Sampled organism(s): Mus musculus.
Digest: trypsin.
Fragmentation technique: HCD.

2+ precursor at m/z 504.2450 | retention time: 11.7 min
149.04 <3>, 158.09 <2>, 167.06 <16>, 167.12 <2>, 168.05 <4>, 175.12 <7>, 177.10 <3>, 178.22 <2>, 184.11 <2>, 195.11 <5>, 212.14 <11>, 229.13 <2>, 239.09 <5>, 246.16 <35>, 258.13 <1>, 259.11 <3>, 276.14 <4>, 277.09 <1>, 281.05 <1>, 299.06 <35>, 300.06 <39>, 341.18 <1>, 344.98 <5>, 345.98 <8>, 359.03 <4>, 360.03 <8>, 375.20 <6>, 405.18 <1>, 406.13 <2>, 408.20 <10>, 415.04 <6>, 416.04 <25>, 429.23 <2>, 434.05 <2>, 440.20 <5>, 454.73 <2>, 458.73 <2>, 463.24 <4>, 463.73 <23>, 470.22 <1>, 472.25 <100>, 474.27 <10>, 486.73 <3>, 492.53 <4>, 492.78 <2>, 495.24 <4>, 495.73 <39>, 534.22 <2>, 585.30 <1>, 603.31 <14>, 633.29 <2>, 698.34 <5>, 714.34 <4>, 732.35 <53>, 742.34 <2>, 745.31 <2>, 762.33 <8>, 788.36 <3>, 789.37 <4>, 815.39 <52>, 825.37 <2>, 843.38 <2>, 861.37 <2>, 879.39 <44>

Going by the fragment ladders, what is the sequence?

The precursor at m/z 504.2450 with charge 2+ has a neutral mass of 1006.475 Da.

From a start of water plus a proton (19.018), the y ions read from the C-terminal end:
y1 175.12: +156.10 = R
y2 246.16: +71.04 = A
y3 375.20: +129.04 = E
y4 474.27: +99.07 = V
y5 603.31: +129.04 = E
y6 732.35: +129.04 = E
y7 879.39: +147.04 = M(+15.99)
Interval from the last y ion to the full peptide (MH+): 128.09 = K

The b-ion series, read from the N-terminus, with a start of 1.007 (one proton):
b2 276.14: +275.13 = a gap, perhaps F + Q, or K + M(+15.99)
b3 405.18: +129.04 = E
b4 534.22: +129.04 = E
b5 633.29: +99.07 = V
b6 762.33: +129.04 = E
What is left from the last b ion to MH+ less water: 227.14 = a gap, perhaps A + R, or L/I + N, or Q + V

The matching peptide is KM[+15.9949]EEVEAR; 1006.475 Da is its calculated mass.

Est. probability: 0.99
Peak identities: y1 175.12 | y2 246.16 | y3 375.20 | y4 474.27 | y5 603.31 | y6 732.35 | y7 879.39 | y7(2+) 440.20 | b2 276.14 | b3 405.18 | b4 534.22 | b5 633.29 | b6 762.33 | y1-17 158.09 | y2-17 229.13 | y5-18 585.30 | y6-18 714.34 | y7-64 815.39 | y7-18 861.37 | y7-64(2+) 408.20 | b2-64 212.14 | b2-18 258.13 | b2-17 259.11 | b3-64 341.18 | b4-64 470.22 | b6-64 698.34 | b6-17 745.31 | parent-64(2+) 472.25 | parent-18(2+) 495.24 | parent-17(2+) 495.73 | M[+15.9949]EE internal 406.13